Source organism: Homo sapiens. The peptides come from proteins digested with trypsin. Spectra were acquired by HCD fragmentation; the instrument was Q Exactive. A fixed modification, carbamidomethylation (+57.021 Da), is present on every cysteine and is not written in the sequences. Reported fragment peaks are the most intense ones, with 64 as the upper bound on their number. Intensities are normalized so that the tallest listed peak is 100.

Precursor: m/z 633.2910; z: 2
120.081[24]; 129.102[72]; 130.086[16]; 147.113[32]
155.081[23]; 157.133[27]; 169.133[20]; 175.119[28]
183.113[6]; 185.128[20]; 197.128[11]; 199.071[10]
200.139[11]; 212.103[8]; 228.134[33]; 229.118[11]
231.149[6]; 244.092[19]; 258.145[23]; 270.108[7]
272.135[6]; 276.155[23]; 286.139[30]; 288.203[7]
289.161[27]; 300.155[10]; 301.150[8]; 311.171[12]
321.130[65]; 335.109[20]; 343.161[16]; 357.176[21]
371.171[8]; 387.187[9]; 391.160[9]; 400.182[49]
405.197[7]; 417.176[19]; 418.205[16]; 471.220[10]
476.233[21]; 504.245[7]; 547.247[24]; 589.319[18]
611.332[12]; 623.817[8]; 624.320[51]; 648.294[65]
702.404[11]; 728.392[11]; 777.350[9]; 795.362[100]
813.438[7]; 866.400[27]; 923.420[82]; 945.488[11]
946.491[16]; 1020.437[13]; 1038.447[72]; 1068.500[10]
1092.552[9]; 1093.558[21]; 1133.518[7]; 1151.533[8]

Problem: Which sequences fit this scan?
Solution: [Carbamyl]-ALDGAFTEENR
Confidence: probable, 90%

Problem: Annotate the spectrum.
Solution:
m/z 120.081: F immonium
m/z 175.119: y_1
m/z 200.139: a_2
m/z 228.134: b_2
m/z 229.118: internal LD
m/z 244.092: internal EN
m/z 272.135: y_2-NH3
m/z 286.139: internal LDG
m/z 289.161: y_2
m/z 343.161: b_3
m/z 357.176: internal LDGA
m/z 391.160: internal DGAF
m/z 400.182: b_4
m/z 418.205: y_3
m/z 471.220: b_5
m/z 547.247: y_4
m/z 648.294: y_5
m/z 777.350: y_6-H2O
m/z 795.362: y_6
m/z 866.400: y_7
m/z 923.420: y_8
m/z 1020.437: y_9-H2O
m/z 1038.447: y_9
m/z 1133.518: y_10-H2O
m/z 1151.533: y_10

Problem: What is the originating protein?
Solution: Talin-1 (TLN1, Q9Y490), residues 1545 to 1555.

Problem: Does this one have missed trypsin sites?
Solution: No site was missed.

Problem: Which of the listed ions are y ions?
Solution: y1, y2, y3, y4, y5, y6, y7, y8, y9 and y10.

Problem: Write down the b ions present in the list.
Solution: b2, b3, b4 and b5.